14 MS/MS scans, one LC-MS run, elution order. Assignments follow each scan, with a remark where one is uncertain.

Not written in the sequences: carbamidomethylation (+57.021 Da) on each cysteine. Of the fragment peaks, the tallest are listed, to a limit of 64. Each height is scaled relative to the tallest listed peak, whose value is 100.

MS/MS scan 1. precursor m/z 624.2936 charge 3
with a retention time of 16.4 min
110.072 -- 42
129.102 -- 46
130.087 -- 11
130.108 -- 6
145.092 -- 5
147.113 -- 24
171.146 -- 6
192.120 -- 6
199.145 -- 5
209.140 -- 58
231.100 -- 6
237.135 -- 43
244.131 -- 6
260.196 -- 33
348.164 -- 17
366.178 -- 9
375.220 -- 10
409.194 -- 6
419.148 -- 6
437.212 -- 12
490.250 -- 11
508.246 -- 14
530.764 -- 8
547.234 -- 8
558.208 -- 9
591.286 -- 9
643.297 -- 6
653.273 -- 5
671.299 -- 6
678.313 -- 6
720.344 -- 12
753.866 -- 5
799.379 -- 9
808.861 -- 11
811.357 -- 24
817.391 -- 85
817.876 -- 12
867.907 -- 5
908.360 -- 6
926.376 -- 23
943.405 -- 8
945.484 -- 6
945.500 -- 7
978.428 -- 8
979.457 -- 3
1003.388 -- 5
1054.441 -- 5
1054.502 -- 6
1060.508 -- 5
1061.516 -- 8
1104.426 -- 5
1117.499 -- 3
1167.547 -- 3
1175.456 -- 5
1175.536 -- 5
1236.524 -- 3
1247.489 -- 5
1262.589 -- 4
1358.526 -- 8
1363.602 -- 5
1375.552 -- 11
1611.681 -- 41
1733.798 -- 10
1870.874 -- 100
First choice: HVEAATSDDKPTEDDLK
Conf.: almost certain, 99%
Explained intensity: 69%
Protein match: SKP1-like protein (SKP1, A0A3Q7K7S7)
Position in protein: 63-79
Residues whose order the peaks leave open: T12-E13
Fragment matches: 110.072 (immonium H), 129.102 (y1-H2O), 130.087 (y1-NH3), 147.113 (y1), 209.140 (a2), 237.135 (b2), 260.196 (y2), 348.164 (b3-H2O), 366.178 (b3), 375.220 (y3), 409.194 (y7 2+), 437.212 (b4), 490.250 (y4), 508.246 (b5), 530.764 (y9 2+), 591.286 (b6-H2O), 678.313 (b7-H2O), 720.344 (y6), 799.379 (y7-H2O), 808.861 (y15-H2O 2+), 811.357 (b8), 817.391 (y7), 817.876 (y15 2+), 908.360 (b9-H2O), 926.376 (b9), 945.484 (y8), 1060.508 (y9), 1175.536 (y10), 1262.589 (y11), 1363.602 (y12), 1611.681 (b15), 1733.798 (y16)

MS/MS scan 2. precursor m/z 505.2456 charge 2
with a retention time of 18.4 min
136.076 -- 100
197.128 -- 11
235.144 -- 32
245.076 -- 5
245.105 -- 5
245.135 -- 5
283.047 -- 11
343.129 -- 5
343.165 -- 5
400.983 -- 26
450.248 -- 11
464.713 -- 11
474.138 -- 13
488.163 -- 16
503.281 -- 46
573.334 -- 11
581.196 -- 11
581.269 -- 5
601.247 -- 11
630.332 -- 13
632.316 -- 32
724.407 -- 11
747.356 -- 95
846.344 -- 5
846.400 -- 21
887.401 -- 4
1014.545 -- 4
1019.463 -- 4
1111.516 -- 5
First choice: YVDENEIK
Conf.: about even, 50%
Fragment matches: 136.076 (immonium Y), 235.144 (a2), 245.076 (int DE), 488.163 (int DENE), 503.281 (y4), 632.316 (y5), 747.356 (y6), 846.344 (b7-NH3)

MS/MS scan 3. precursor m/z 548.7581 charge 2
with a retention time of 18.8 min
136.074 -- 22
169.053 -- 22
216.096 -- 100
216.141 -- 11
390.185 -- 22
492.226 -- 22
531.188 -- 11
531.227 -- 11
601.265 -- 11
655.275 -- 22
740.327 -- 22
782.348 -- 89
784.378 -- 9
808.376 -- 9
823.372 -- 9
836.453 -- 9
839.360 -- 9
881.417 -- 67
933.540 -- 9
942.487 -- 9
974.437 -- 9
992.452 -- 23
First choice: not identified

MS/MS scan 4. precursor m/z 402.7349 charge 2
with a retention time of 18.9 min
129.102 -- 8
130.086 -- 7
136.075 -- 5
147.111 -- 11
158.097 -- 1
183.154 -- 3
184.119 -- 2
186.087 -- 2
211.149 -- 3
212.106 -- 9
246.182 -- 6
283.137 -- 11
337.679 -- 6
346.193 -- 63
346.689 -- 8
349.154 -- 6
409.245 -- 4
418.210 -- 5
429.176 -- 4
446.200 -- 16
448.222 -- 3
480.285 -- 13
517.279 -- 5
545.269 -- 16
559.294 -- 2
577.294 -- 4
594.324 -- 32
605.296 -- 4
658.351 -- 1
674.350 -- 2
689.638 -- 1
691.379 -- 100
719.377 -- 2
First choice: IPNAYVK
Conf.: almost certain, 98%
Explained intensity: 82%
Protein match: Ribulose bisphosphate carboxylase large chain (rbcL, B5LMK8)
Position in protein: 140-146
Residues whose order the peaks leave open: none
Fragment matches: 129.102 (y1-H2O), 130.086 (y1-NH3), 136.075 (immonium Y), 147.111 (y1), 186.087 (int NA), 212.106 (int PN), 246.182 (y2), 337.679 (y6-NH3 2+), 346.193 (y6 2+), 349.154 (int NAY), 409.245 (y3), 448.222 (int NAYV), 480.285 (y4), 545.269 (int PNAYV), 559.294 (b5), 577.294 (y5-NH3), 594.324 (y5), 658.351 (b6), 674.350 (y6-NH3), 691.379 (y6)

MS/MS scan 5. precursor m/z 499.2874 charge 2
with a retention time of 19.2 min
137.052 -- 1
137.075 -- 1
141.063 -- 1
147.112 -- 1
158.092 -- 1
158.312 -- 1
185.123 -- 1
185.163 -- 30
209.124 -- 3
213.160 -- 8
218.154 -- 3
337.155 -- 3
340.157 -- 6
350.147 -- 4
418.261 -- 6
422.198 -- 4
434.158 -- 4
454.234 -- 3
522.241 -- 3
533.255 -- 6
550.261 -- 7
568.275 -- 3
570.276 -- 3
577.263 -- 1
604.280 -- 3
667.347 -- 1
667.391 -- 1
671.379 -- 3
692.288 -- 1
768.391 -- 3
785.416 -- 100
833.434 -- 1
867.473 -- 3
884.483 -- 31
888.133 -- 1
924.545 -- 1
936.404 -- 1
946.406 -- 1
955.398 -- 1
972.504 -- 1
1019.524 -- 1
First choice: none found

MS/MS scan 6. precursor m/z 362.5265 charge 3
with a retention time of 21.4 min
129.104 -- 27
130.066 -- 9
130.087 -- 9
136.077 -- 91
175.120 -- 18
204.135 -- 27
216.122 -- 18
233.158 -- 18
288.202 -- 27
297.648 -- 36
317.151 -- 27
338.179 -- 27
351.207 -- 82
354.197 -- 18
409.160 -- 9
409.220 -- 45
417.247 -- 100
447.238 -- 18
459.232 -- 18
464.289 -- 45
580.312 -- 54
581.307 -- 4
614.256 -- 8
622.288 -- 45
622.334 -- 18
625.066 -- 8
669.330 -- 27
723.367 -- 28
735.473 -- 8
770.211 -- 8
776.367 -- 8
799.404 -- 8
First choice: SHLAPYELR
Conf.: more likely than not, 65%
Fragment matches: 136.077 (immonium Y), 175.120 (y1), 288.202 (y2), 338.179 (b3), 409.220 (b4), 417.247 (y3), 447.238 (b8-H2O 2+), 580.312 (y4), 669.330 (b6)

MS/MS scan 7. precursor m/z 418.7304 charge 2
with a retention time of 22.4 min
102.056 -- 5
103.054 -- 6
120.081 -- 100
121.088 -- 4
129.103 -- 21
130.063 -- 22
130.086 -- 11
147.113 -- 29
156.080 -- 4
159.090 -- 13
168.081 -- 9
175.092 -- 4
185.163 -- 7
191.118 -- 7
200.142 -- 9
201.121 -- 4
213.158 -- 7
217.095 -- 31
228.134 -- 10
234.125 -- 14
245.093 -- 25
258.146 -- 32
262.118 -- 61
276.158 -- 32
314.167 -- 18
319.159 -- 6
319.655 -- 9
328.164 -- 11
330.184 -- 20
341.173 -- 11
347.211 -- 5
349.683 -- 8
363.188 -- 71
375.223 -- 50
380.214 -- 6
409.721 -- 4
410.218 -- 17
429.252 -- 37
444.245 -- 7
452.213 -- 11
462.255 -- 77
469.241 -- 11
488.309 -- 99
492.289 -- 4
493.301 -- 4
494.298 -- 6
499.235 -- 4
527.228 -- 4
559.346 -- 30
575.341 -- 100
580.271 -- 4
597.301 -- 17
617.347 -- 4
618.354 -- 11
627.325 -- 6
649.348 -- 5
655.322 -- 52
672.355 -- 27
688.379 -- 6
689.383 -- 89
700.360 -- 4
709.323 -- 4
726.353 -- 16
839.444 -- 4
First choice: FNIVSEK
Conf.: almost certain, 98%
Explained intensity: 56%
Protein match: Uncharacterized protein LOC101494059 (LOC101494059, A0A1S2Z7T1)
Position in protein: 479-485
Residues whose order the peaks leave open: none
Fragment matches: 102.056 (immonium E), 120.081 (immonium F), 129.103 (y1-H2O), 130.086 (y1-NH3), 147.113 (y1), 185.163 (int IV-CO), 200.142 (int NI-CO), 213.158 (int IV), 228.134 (int NI), 234.125 (a2), 245.093 (b2-NH3), 258.146 (y2-H2O), 262.118 (b2), 276.158 (y2), 347.211 (a3), 363.188 (y3), 409.721 (p-H2O 2+), 410.218 (p-NH3 2+), 444.245 (y4-H2O), 462.255 (y4), 575.341 (y5), 672.355 (y6-NH3), 689.383 (y6)

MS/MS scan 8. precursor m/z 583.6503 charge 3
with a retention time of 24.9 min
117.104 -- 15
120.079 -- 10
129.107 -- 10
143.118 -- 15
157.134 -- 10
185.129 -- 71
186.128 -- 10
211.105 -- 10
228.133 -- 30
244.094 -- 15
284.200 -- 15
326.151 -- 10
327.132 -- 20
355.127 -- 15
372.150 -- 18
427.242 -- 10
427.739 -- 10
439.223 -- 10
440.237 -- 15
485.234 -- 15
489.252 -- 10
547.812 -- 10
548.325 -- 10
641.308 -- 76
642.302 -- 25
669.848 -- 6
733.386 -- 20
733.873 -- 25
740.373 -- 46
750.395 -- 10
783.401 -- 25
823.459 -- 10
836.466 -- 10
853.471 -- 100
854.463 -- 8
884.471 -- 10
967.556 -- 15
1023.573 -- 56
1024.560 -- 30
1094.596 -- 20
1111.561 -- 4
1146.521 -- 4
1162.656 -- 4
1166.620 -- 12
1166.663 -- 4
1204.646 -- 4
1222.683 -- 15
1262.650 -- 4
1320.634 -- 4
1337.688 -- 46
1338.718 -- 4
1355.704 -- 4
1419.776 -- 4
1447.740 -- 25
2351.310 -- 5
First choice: no peptide assigned

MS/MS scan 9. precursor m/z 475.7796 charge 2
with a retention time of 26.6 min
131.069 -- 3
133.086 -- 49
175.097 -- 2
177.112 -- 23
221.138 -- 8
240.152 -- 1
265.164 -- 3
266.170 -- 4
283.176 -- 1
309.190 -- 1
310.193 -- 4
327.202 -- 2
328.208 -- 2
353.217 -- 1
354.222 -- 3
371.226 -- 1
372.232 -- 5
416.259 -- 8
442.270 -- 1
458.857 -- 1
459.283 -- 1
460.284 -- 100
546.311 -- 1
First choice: unassigned

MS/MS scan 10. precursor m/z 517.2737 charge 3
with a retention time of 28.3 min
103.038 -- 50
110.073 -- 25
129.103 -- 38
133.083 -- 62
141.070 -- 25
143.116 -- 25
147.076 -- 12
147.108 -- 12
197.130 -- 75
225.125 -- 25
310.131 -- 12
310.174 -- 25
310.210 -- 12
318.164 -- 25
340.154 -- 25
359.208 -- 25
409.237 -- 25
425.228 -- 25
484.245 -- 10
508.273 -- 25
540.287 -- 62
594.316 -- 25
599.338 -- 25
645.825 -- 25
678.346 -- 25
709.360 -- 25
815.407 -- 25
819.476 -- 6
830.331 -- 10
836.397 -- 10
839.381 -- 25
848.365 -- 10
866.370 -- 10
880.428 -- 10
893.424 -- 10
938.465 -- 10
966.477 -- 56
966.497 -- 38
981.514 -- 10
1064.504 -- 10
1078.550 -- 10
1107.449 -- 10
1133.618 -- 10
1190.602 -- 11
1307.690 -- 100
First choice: ELDLLKEDANVYK
Conf.: highly likely, 95%
Explained intensity: 38%
Protein match: Prefoldin subunit 6 (LOC101490750, A0A1S3EC91)
Position in protein: 50-62
Residues whose order the peaks leave open: E1-L2, D3-L4, K6-E7, A9-N10, Y12-K13
Fragment matches: 129.103 (y1-H2O), 147.076 (y2-NH3 2+), 225.125 (b2-H2O), 310.174 (y2), 340.154 (b3-H2O), 409.237 (y3), 540.287 (y9 2+), 594.316 (y5), 645.825 (y11-NH3 2+), 709.360 (y6), 938.465 (b8-H2O), 966.497 (y8), 1307.690 (y11)

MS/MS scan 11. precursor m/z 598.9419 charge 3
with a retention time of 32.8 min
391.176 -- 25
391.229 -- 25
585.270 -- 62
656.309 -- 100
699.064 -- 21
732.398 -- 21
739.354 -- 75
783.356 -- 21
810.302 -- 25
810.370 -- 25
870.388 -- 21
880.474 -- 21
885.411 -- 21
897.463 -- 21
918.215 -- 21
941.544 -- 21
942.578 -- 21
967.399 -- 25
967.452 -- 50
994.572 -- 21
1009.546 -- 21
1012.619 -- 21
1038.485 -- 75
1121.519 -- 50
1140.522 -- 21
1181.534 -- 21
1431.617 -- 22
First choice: unidentified

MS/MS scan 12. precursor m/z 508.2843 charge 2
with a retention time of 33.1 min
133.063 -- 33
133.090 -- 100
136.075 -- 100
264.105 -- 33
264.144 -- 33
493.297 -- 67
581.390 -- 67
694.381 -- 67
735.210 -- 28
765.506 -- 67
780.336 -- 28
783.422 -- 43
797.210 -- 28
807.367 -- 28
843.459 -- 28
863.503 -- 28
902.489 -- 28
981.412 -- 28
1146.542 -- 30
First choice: not identified

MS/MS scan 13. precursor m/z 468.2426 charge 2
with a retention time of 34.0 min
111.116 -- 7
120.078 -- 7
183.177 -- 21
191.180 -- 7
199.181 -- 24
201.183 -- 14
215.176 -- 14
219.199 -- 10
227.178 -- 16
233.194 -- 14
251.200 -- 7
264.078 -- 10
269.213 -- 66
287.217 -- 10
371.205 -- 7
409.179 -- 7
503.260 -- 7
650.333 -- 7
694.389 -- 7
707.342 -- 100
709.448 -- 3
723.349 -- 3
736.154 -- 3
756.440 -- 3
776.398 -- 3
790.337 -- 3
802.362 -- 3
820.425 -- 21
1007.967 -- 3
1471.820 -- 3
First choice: not identified

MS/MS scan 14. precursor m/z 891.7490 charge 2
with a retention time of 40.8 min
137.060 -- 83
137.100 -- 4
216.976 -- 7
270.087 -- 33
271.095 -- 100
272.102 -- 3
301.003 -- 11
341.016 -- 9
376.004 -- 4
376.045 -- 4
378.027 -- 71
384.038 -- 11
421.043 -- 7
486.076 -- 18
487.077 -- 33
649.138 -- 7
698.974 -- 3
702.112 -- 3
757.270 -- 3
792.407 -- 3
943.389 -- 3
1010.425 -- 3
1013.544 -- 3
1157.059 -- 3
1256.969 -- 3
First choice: no confident match

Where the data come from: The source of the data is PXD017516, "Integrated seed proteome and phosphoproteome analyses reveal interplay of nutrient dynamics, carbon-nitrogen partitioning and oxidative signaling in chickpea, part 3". The sample derives from Cicer arietinum. Phenol extraction with methanolic ammonium acetate precipitation, TFE-based in-solution trypsin digestion, TiO2 phosphopeptide enrichment; LC-MS/MS on TripleTOF 6600. Digestion was done with trypsin. Measured on TripleTOF 6600.